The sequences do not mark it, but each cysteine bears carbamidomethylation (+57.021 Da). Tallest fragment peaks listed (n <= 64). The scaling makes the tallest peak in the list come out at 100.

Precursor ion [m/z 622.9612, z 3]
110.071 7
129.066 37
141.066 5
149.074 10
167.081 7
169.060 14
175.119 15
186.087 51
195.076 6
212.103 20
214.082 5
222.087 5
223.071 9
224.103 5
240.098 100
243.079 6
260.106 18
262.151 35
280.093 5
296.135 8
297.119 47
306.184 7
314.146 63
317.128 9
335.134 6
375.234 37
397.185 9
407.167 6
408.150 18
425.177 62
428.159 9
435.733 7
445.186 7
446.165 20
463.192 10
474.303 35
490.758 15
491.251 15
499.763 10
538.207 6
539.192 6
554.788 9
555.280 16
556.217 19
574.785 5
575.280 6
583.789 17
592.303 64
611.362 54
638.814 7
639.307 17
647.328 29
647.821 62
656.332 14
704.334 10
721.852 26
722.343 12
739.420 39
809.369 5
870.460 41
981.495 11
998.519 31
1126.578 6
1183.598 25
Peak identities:
175.119	y1
262.151	y2
375.234	y3
474.303	y4
611.362	y5
306.184	y5²⁺
739.420	y6
870.460	y7
435.733	y7²⁺
998.519	y8
499.763	y8²⁺
1126.578	y9
1183.598	y10
592.303	y10²⁺
656.332	y11²⁺
721.852	y12²⁺
240.098	b2
297.119	b3
425.177	b4
556.217	b5
981.495	y8-NH3
490.758	y8-H2O²⁺
491.251	y8-NH3²⁺
554.788	y9-H2O²⁺
555.280	y9-NH3²⁺
583.789	y10-NH3²⁺
647.328	y11-H2O²⁺
647.821	y11-NH3²⁺
222.087	b2-H2O
223.071	b2-NH3
280.093	b3-NH3
407.167	b4-H2O
408.150	b4-NH3
538.207	b5-H2O
539.192	b5-NH3
212.103	a2
397.185	a4
186.087	QG internal
260.106	QM internal
314.146	QGQ internal
317.128	GQM internal
445.186	QGQM internal
110.071	immonium H
Top candidate: (pyro)-QQGQMQGQQMQHVISR [99%]
Modified residues: cyclisation to pyroglutamate on the N-terminus; Elemental formula: C75H123N27O25S2; Intensity explained: 84%; Backbone bonds with an ion: 14 of 15; Residues whose order the peaks leave open: Q1-Q2

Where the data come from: Sample details: organism: Brassica napus; material: rapeseed protein isolate; extract: alkaline extraction, acid precipitation, soluble at pH 7.2, ultrafiltration 3 kDa. The protease here was trypsin. Spectra were acquired by HCD fragmentation; the instrument was Orbitrap Exploris 480.